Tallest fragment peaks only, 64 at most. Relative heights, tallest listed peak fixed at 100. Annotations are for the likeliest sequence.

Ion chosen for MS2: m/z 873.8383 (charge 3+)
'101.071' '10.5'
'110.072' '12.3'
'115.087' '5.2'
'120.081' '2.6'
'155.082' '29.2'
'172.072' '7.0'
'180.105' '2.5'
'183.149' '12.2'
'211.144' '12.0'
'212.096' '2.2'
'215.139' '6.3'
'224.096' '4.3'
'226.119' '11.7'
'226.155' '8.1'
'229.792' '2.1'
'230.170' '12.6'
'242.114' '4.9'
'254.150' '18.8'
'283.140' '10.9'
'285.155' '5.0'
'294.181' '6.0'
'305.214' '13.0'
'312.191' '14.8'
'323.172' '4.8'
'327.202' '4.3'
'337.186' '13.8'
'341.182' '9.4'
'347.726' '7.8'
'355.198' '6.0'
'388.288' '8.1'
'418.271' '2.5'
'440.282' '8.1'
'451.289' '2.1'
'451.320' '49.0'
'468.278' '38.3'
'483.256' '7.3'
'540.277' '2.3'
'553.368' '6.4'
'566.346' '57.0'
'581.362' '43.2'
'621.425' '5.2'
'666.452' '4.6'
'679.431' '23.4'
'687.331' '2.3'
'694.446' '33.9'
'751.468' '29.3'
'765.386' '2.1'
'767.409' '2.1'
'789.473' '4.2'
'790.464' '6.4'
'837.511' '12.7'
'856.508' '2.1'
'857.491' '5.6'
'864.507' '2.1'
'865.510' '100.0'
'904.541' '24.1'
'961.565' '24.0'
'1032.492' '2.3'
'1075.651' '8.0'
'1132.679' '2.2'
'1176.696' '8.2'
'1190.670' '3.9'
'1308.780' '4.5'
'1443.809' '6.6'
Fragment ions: y1 at 451.320, y2 at 566.346, y3 at 679.431, y5 at 904.541, y6 at 961.565, y8 at 1190.670, y11 at 1443.809, b1 at 468.278, b2 at 581.362, b3 at 694.446, b4 at 751.468, b5 at 865.510, b7 at 1075.651, b8 at 1176.696, y4-H2O at 789.473, y4-NH3 at 790.464, a1 at 440.282, a2 at 553.368, a3 at 666.452, a5 at 837.511, int PG at 155.082, int GN at 172.072, int PL-CO at 183.149, int PL at 211.144, int LT at 215.139, int PQ at 226.119, int PGV at 254.150, int QGP at 283.140, int LGN at 285.155, int PLT-H2O at 294.181, int PLT at 312.191, int TPGV at 355.198, int PGVTQ at 483.256, int PGVTQG at 540.277, immonium Q at 101.071, intact tag at 305.214
Hits: {"[TMTpro]-YILGNPLTPGVTQGPQIDK[TMTpro]": "99%"}
PTMs: a TMTpro tag on the N-terminus and a TMTpro tag on K19
Calculated mass: 2618.4929 Da
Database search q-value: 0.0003
Taxon: Homo sapiens
Measured neutral mass: 2618.493 Da
Order taken from the database: P6-L7, P9-V11, T12-Q13, P15-Q16

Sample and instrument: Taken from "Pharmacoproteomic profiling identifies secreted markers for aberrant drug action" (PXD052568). Sample: Homo sapiens. Conditions of this sample: strain: HepaRG. Protease: trypsin.